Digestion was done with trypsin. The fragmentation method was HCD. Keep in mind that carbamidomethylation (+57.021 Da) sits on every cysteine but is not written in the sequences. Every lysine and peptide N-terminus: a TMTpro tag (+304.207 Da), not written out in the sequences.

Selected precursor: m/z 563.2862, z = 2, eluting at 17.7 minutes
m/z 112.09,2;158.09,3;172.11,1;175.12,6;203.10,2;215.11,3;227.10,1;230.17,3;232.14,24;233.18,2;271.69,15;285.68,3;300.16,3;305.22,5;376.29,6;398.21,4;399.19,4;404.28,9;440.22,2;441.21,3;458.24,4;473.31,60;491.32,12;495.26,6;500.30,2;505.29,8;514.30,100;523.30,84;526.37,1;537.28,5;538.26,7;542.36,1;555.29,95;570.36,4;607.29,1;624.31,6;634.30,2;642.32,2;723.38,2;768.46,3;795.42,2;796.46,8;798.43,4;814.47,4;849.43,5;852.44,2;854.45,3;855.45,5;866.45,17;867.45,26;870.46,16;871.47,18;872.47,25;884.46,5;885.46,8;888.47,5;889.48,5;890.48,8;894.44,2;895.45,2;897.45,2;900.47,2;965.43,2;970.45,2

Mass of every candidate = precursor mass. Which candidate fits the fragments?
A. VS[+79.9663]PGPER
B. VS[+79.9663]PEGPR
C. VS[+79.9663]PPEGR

Option: C; peptide: VS[+79.9663]PPEGR. How many b and y ions does each candidate match? 4 for A, 4 for B and 6 for C.

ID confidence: 99%
Fragment matches: p-H3PO4++ 514.30; y5 555.29; b2-H3PO4 473.31; y2 232.14; b1 404.28; b5-H3PO4 796.46; y5-NH3 538.26; a1 376.29; y1 175.12; y6-H3PO4 624.31; y5-H2O 537.28; whole tag 305.22; b3-H3PO4 570.36; y4 458.24; y4-NH3 441.21; y2-NH3 215.11; y1-NH3 158.09; b5 isotope 895.45; imm. R-NH3 112.09; b5 894.44; PE internal 227.10